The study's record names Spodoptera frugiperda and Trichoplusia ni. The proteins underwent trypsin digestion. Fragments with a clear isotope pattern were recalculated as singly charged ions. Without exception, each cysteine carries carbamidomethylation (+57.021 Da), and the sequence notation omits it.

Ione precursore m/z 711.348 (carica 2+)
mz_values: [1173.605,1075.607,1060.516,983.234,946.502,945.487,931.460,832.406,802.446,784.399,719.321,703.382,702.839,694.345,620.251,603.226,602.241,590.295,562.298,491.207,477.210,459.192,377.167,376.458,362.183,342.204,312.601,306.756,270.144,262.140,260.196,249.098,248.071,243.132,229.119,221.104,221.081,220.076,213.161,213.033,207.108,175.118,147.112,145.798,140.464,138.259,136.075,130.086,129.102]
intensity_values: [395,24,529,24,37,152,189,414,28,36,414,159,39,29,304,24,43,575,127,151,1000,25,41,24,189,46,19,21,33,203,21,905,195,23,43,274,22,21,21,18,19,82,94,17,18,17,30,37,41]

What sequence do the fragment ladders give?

The precursor ion (m/z 711.348, charge 2+) has a neutral mass of 1420.681 Da.

Take water plus a proton (19.018) as the start and read the y series from the C-terminus:
y1 147.112: +128.094 = K
y2 262.140: +115.028 = D
y3 377.167: +115.027 = D
y4 491.207: +114.040 = N
y5 620.251: +129.044 = E
y6 719.321: +99.070 = V
y7 832.406: +113.085 = L/I
y8 945.487: +113.081 = L/I
y9 1060.516: +115.029 = D
y10 1173.605: +113.089 = L/I
From the final y ion to the full peptide (MH+): 248.08 = a gap, perhaps M(+15.99) + T

We read the b series from the N-terminus, starting from a proton (1.007):
b2 249.098: +248.091 = a gap, perhaps M(+15.99) + T
b3 362.183: +113.085 = L/I
b4 477.210: +115.027 = D
b5 590.295: +113.085 = L/I
b6 703.382: +113.087 = L/I
b7 802.446: +99.064 = V

From these steps alone: [gap 248.091]LDLLVENDDK. L stands for leucine or isoleucine, which have the same mass.

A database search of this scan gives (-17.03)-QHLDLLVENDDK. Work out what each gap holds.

Gap 248.091 -> (-17.03)-QH (248.091)
Peptide mass: 1420.683 Da (calculated).

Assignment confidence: 0.99
Annotation: [(129.10, "y1-H2O"), (130.09, "y1-NH3"), (147.11, "y1"), (213.16, "int LV"), (221.10, "a2"), (229.12, "int LD"), (249.10, "b2"), (262.14, "y2"), (342.20, "int LDL"), (362.18, "b3"), (377.17, "y3"), (477.21, "b4"), (491.21, "y4"), (562.30, "a5"), (590.30, "b5"), (602.24, "y5-H2O"), (603.23, "y5-NH3"), (620.25, "y5"), (702.84, "precursor-NH3^2+"), (703.38, "b6"), (719.32, "y6"), (802.45, "b7"), (832.41, "y7"), (945.49, "y8"), (1060.52, "y9"), (1173.61, "y10")]